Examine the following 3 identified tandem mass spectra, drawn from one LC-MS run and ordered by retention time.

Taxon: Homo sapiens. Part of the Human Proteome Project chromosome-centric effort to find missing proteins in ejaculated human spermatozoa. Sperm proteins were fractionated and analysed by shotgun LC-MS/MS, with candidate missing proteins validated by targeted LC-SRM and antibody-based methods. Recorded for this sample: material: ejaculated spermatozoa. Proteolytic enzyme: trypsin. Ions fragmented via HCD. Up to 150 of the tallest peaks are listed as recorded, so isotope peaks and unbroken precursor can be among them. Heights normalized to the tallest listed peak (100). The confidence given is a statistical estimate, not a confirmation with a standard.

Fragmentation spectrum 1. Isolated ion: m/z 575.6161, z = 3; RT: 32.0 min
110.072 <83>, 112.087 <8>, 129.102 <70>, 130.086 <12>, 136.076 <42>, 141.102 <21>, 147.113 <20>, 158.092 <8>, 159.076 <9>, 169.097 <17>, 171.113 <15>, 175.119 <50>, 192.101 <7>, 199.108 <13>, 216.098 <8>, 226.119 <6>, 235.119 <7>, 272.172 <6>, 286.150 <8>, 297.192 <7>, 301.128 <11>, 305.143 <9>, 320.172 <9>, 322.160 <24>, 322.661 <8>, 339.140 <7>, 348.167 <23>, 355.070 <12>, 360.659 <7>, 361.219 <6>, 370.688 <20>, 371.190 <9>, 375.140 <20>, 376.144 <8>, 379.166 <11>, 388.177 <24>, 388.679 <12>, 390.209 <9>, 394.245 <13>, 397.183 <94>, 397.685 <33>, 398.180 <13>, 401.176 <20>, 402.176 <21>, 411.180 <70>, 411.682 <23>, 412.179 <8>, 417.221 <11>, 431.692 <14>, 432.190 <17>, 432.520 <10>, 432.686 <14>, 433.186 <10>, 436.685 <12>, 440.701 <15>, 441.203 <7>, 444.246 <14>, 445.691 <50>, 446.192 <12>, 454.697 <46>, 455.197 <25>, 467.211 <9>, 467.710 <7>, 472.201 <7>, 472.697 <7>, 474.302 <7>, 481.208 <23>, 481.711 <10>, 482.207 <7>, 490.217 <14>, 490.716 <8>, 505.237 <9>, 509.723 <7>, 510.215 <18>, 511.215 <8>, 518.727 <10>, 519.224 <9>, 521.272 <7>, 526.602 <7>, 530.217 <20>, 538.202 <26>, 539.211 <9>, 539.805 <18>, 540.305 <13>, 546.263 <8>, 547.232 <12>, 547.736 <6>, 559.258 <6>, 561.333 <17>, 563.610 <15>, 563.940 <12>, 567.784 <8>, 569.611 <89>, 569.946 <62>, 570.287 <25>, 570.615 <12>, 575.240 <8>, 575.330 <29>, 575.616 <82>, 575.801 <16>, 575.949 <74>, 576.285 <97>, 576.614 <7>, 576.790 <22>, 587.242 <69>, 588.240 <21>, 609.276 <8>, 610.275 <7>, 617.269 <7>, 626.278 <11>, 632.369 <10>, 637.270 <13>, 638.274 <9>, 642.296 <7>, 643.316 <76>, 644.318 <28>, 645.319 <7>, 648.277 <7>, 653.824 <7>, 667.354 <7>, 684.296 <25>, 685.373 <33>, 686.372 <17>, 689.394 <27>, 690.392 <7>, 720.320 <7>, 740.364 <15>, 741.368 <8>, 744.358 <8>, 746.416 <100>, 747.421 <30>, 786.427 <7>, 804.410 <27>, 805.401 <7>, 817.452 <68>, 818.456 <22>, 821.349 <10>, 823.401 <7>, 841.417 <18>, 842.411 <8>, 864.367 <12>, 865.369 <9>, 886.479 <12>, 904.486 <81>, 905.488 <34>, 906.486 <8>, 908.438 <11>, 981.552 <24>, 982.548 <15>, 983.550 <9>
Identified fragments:
- 175.12: y1 +R
- 361.22: y3 +SV
- 474.30: y4 +L
- 561.33: y5 +S
- 632.37: y6 +A
- 689.39: y7 +G
- 746.42: y8 +G
- 817.45: y9 +A
- 904.49: y10 +S
- 521.27: y11++ +H
- 286.15: b2 +ER
- 401.18: b3 +D
- 530.22: b4 +E
- 587.24: b5 +G
- 684.30: b6 +P
- 821.35: b7 +H
- 411.18: b7++
- 454.70: b8++ +S
- 490.22: b9++ +A
- 518.73: b10++ +G
- 547.23: b11++ +G
- 626.28: b13++ +AS
- 158.09: y1-NH3
- 886.48: y10-H2O
- 653.82: y14-H2O++
- 402.18: b7-H2O++
- 445.69: b8-H2O++
- 481.21: b9-H2O++
- 509.72: b10-H2O++
- 510.22: b10-NH3++
- 617.27: b13-H2O++
- 569.61: parent-H2O+++
- 575.62: parent+++
- 159.08: internal SA
- 216.10: internal SAG
- 235.12: internal PH
- 110.07: imm(H)
- 112.09: imm(R-NH3)
- 411.68: b7++ isotope
- 446.19: b8-H2O++ isotope
- 455.20: b8++ isotope
- 481.71: b9-H2O++ isotope
- 490.72: b9++ isotope
- 519.22: b10++ isotope
- 547.74: b11++ isotope
- 569.95: parent-H2O+++ isotope
- 575.95: parent+++ isotope
- 576.29: parent+++ 2nd isotope
- 576.61: parent+++ 3rd isotope
- 588.24: b5 isotope
- 690.39: y7 isotope
- 747.42: y8 isotope
- 818.46: y9 isotope
- 905.49: y10 isotope
- 906.49: y10 2nd isotope
Ranking:
1) ERDEGPHSAGGASLSVR | 98%
Precursor mass error: +1.6 ppm; Order not fixed by the main ion series: E1-R2, S15-V16

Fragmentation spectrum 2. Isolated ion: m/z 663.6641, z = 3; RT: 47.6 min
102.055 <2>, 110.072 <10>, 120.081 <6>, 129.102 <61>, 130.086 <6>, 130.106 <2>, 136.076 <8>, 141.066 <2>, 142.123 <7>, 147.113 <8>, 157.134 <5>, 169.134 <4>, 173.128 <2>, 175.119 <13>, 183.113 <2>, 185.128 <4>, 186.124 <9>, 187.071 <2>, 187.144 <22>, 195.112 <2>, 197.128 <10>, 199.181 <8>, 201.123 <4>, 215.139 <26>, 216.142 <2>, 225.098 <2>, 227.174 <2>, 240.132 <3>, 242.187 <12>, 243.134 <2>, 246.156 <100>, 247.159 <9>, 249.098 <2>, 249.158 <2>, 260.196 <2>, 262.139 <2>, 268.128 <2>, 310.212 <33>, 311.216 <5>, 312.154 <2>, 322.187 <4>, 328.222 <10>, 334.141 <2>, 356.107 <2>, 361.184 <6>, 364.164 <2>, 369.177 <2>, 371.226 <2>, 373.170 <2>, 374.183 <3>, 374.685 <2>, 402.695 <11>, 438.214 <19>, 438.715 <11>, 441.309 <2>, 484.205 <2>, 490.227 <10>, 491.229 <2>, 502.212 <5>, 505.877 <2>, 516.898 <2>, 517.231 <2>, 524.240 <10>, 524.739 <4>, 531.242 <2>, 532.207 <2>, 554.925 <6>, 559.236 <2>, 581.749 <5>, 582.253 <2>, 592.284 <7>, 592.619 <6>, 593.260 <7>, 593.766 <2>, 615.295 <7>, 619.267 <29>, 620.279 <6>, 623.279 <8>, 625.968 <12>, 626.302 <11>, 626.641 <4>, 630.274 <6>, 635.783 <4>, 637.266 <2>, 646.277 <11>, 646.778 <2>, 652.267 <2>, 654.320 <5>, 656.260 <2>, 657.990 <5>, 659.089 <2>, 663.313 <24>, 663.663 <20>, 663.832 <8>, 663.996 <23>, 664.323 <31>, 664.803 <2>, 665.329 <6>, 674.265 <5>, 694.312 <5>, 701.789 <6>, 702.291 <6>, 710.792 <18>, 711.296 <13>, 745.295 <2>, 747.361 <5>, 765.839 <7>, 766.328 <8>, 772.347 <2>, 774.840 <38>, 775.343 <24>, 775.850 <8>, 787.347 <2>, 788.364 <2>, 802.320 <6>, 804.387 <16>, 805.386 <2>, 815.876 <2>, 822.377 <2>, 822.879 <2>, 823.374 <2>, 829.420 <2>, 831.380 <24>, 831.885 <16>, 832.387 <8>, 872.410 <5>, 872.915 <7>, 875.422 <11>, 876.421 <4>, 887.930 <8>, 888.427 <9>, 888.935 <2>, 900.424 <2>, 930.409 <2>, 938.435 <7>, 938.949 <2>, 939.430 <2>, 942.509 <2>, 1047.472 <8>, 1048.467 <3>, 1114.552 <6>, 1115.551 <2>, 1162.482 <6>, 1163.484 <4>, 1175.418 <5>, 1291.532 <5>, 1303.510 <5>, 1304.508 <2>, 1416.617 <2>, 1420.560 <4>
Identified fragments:
- 175.12: y1 +R
- 246.16: y2 +A
- 361.18: y3 +D
- 490.23: y4 +E
- 619.27: y5 +E
- 747.36: y6 +K
- 374.18: y6++
- 804.39: y7 +G
- 402.70: y7++
- 875.42: y8 +A
- 438.21: y8++
- 1047.47: y10 +GD
- 524.24: y10++
- 1162.48: y11 +D
- 581.75: y11++
- 1291.53: y12 +E
- 646.28: y12++
- 1420.56: y13 +E
- 710.79: y13++
- 774.84: y14++ +K
- 831.38: y15++ +L
- 887.93: y16++ +I
- 592.28: y16+++
- 938.44: y17++ +T
- 625.97: y17+++
- 215.14: b2 +LT
- 328.22: b3 +I
- 441.31: b4 +L
- 942.51: b8
- 1114.55: b10 +GD
- 872.41: b16++
- 787.35: y7-NH3
- 637.27: y12-H2O++
- 701.79: y13-H2O++
- 702.29: y13-NH3++
- 765.84: y14-H2O++
- 766.33: y14-NH3++
- 822.38: y15-H2O++
- 197.13: b2-H2O
- 310.21: b3-H2O
- 187.14: a2
- 657.99: parent-NH3+++
- 663.66: parent+++
- 186.12: internal GK
- 187.07: internal DA
- 199.18: internal IL-CO
- 227.17: internal IL
- 242.19: internal LK
- 371.23: internal LKE
- 502.21: internal KEED
- 102.06: imm(E)
- 216.14: b2 isotope
- 247.16: y2 isotope
- 311.22: b3-H2O isotope
- 374.69: y6++ isotope
- 438.72: y8++ isotope
- 491.23: y4 isotope
- 524.74: y10++ isotope
- 582.25: y11++ isotope
- 592.62: y16+++ isotope
- 626.30: y17+++ isotope
- 626.64: y17+++ 2nd isotope
- 646.78: y12++ isotope
- 664.00: parent+++ isotope
- 711.30: y13++ isotope
- 775.34: y14++ isotope
- 775.85: y14++ 2nd isotope
- 805.39: y7 isotope
- 822.88: y15-H2O++ isotope
- 823.37: y15-H2O++ 2nd isotope
- 831.89: y15++ isotope
- 832.39: y15++ 2nd isotope
- 872.92: b16++ isotope
- 876.42: y8 isotope
- 888.43: y16++ isotope
- 888.94: y16++ 2nd isotope
- 1048.47: y10 isotope
- 1115.55: b10 isotope
- 1163.48: y11 isotope
Ranking:
1) LTILKEEDGDAGKEEDAR | 99%
Precursor mass error: +0.3 ppm; Order not fixed by the main ion series: G9-D10

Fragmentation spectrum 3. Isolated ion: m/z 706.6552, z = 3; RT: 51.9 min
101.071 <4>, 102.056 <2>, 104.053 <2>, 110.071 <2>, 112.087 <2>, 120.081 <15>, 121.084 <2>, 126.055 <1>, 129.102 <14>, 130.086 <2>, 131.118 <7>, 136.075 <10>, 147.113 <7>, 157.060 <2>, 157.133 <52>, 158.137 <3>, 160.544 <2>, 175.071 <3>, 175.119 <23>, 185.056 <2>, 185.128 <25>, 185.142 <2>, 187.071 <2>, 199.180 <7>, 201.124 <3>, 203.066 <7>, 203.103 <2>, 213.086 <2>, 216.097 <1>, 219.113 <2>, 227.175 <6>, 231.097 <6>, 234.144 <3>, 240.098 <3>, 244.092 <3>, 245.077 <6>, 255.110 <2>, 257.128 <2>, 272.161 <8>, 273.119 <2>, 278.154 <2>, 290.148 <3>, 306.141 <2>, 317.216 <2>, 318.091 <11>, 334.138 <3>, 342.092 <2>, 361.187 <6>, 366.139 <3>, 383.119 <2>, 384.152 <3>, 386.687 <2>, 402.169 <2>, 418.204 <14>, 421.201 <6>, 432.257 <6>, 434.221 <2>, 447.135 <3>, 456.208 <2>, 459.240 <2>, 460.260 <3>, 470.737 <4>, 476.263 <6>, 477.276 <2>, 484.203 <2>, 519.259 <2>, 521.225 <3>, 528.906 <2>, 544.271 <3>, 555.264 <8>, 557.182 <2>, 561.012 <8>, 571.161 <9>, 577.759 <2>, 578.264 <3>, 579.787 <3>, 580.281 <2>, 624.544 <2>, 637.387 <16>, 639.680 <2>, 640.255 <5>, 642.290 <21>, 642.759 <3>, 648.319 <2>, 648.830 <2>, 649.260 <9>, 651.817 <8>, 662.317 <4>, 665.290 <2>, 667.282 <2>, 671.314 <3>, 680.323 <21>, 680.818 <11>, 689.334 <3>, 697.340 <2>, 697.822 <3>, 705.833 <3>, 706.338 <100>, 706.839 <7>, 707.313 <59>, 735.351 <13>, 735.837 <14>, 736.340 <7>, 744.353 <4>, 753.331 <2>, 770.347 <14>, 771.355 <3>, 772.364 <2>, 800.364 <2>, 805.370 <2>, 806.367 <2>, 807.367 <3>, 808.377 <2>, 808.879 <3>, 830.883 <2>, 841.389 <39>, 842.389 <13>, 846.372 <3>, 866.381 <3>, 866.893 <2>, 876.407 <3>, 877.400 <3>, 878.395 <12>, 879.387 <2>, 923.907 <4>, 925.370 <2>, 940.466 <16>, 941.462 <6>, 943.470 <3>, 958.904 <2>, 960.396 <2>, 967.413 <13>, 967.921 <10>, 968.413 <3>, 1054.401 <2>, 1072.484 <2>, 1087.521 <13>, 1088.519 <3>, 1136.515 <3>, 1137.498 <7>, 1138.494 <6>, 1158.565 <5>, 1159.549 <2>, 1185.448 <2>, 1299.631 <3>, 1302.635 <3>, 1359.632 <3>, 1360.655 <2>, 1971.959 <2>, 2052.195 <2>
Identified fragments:
- 175.12: y1 +R
- 290.15: y2 +N[+0.9840]
- 361.19: y3 +A
- 418.20: y4 +G
- 555.26: y5 +H
- 642.29: y6 +S
- 770.35: y7 +Q
- 841.39: y8 +A
- 421.20: y8++
- 940.47: y9 +V
- 470.74: y9++
- 1087.52: y10 +F
- 544.27: y10++
- 1158.57: y11 +A
- 579.79: y11++
- 1302.64: y13 +GS
- 651.82: y13++
- 1359.63: y14 +G
- 680.32: y14++
- 744.35: y15++ +Q
- 808.88: y16++ +E
- 866.38: y17++ +D
- 923.91: y18++ +D
- 967.41: y19++ +S
- 185.13: b2 +AL
- 272.16: b3 +S
- 960.40: b10
- 879.39: b18++
- 273.12: y2-NH3
- 753.33: y7-NH3
- 671.31: y14-H2O++
- 735.35: y15-H2O++
- 735.84: y15-NH3++
- 800.36: y16-NH3++
- 958.90: y19-NH3++
- 484.20: b5-H2O
- 157.13: a2
- 175.07: internal SD-CO
- 185.06: internal SD-H2O
- 187.07: internal AN[+0.9840]
- 201.12: internal LS
- 203.07: internal SD
- 216.10: internal QS
- 219.11: internal AF
- 244.09: internal GAN[+0.9840]
- 245.08: internal DE
- 318.09: internal SDD
- 447.14: internal SDDE
- 101.07: imm(Q)
- 102.06: imm(E)
- 110.07: imm(H)
- 112.09: imm(R-NH3)
- 120.08: imm(F)
- 121.08: imm(F) isotope
- 158.14: a2 isotope
- 736.34: y15-NH3++ isotope
- 771.36: y7 isotope
- 772.36: y7 2nd isotope
- 842.39: y8 isotope
- 941.46: y9 isotope
- 967.92: y19++ isotope
- 1088.52: y10 isotope
Ranking:
1) ALSDDEQGGSAFVAQSHGAN[+0.9840]R | 99%
Precursor mass error: +1.3 ppm; Order not fixed by the main ion series: A1-L2, G9-S10